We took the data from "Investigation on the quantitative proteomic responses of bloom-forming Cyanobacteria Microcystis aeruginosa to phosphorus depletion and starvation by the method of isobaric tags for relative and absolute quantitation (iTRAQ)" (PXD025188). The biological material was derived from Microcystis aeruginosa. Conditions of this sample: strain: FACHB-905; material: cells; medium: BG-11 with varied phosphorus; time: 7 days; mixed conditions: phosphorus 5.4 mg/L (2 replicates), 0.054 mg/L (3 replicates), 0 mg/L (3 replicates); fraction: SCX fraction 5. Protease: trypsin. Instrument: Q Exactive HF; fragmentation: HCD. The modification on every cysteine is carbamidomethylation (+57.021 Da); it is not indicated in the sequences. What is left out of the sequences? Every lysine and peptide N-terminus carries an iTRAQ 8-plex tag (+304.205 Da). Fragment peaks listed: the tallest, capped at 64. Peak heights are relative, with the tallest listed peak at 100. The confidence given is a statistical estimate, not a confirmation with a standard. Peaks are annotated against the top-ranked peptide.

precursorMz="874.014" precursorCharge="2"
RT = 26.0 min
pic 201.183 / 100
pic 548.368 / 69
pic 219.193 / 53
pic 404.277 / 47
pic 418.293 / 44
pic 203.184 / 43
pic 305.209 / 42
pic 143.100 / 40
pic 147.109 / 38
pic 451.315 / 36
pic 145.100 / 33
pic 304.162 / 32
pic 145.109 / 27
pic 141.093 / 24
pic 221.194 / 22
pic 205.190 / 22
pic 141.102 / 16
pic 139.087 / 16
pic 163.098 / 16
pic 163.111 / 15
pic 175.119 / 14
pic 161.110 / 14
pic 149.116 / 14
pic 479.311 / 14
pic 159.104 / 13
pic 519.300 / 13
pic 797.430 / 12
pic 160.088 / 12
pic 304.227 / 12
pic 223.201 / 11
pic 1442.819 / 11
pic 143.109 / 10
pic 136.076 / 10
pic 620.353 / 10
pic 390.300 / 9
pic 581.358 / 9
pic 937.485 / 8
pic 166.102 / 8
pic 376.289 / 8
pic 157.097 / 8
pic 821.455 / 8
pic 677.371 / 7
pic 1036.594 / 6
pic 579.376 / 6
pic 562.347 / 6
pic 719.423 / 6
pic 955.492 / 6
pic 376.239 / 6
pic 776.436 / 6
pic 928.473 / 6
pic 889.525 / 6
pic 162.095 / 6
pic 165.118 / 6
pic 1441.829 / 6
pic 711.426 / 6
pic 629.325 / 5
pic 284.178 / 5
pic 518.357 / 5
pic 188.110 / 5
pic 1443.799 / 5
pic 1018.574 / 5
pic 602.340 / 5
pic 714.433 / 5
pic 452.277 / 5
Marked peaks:
  136.076 Imm-Y
  305.209 intact tag
  376.289 a1
  404.277 b1
  451.315 y1
  548.368 y2
  677.371 b4
  711.426 y3
  776.436 b5
  889.525 b6
  1018.574 b7-H2O
  1036.594 b7
ID: VGSEVLFYPK, very strong, 99%
PTMs: only the fixed ones; Elemental formula: C69[13C]14H131N17[15N]2O21; Backbone bonds with an ion: 7 of 9; Source protein: S-adenosylmethionine:tRNA ribosyltransferase-isomerase (queA, B0JJ10); Residues: 110-119; Protein's organism: Microcystis aeruginosa; Neutral mass: 1746.013 Da